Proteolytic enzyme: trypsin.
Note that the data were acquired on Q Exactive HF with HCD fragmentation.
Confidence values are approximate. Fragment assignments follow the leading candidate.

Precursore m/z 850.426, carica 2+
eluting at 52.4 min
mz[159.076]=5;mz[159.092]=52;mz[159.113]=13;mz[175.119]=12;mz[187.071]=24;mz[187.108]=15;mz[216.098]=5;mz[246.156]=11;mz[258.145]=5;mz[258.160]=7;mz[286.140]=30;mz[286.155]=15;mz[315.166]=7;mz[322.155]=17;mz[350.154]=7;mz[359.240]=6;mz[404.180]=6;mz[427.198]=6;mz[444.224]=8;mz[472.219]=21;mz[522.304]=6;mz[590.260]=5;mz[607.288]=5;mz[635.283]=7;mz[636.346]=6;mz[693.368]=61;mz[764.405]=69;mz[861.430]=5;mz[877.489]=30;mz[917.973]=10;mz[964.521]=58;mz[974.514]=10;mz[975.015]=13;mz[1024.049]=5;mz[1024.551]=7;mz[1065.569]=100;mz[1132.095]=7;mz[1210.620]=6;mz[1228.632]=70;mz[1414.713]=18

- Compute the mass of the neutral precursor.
  Subtract 1.00728 from the m/z and multiply the result by 2: 1698.837 Da.

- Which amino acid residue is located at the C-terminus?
  Arginine, R.

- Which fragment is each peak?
  y10 = 1065.569; y11 = 1228.632; y7 = 764.405; y6 = 693.368; y9 = 964.521; imm. W = 159.092; b3 = 286.140; y8 = 877.489; b2 = 187.071; b4 = 472.219; y12 = 1414.713; int VW = 286.155; y1 = 175.119; y2 = 246.156; a4 = 444.224; b5 = 635.283; int VW-CO = 258.160; y5 = 636.346; y11-H2O = 1210.620; y4 = 522.304; y3 = 359.240; a3 = 258.145; a5 = 607.288; a2 = 159.076

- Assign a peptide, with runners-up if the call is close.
  GEVWYTSLAGNYIAR
Certainty: 99%

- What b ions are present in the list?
  b2, b3, b4 and b5.

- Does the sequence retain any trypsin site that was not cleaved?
  Zero missed sites.

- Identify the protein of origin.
  Virginiamycin B lyase (sll0173, Q55557), residues 204 to 218.

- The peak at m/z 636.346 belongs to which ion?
  m/z 636.346 = y5; the last 5 residues (NYIAR), charge 1+.